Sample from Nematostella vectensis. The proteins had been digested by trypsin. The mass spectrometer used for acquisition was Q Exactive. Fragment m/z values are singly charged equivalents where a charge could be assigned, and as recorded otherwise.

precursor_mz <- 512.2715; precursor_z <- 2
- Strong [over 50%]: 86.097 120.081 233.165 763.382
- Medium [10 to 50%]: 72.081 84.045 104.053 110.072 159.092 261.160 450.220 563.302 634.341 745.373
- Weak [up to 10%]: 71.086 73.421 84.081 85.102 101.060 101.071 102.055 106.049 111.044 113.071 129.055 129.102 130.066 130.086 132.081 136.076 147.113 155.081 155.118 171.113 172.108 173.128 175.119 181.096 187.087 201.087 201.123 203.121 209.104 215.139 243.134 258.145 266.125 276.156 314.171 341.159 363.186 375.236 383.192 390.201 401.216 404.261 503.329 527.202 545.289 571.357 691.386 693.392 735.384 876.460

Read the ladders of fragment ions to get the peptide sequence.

Since the precursor at m/z 512.2715 has charge 2+, its neutral mass is 1022.528 Da.

Take water plus a proton (19.018) as the start and read the y series from the C-terminus:
y1 147.113: +128.095 = K
y2 276.156: +129.043 = E
y3 363.186: +87.030 = S
y4 450.220: +87.034 = S
y5 563.302: +113.082 = L/I
y6 634.341: +71.039 = A
y7 763.382: +129.041 = E
y8 876.460: +113.078 = L/I
Gap from the last y ion to MH+: 147.08 = F

The b-ion series, read from the N-terminus, with a start of 1.007 (one proton):
b2 261.160: +260.153 = a gap that fits F + L/I (order open)
b3 390.201: +129.041 = E

The peptide in the match is FIEALSSEK, at 1022.528 Da by calculation. Caveat: nothing in these steps tells L from I.

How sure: almost certain
What each peak is: {"E-H2O immonium": 84.045, "K-NH3 immonium": 84.081, "L/I immonium": 86.097, "E immonium": 102.055, "F immonium": 120.081, "y1-H2O": 129.102, "y1-NH3": 130.086, "y1": 147.113, "internal LS-CO": 173.128, "internal EA": 201.087, "internal LS": 201.123, "internal IE-CO": 215.139, "a2": 233.165, "internal IE": 243.134, "y2-H2O": 258.145, "b2": 261.160, "y2": 276.156, "internal IEA": 314.171, "y3": 363.186, "b3": 390.201, "y4": 450.220, "y5-H2O": 545.289, "y5": 563.302, "y6": 634.341, "y7-H2O": 745.373, "y7": 763.382, "y8": 876.460}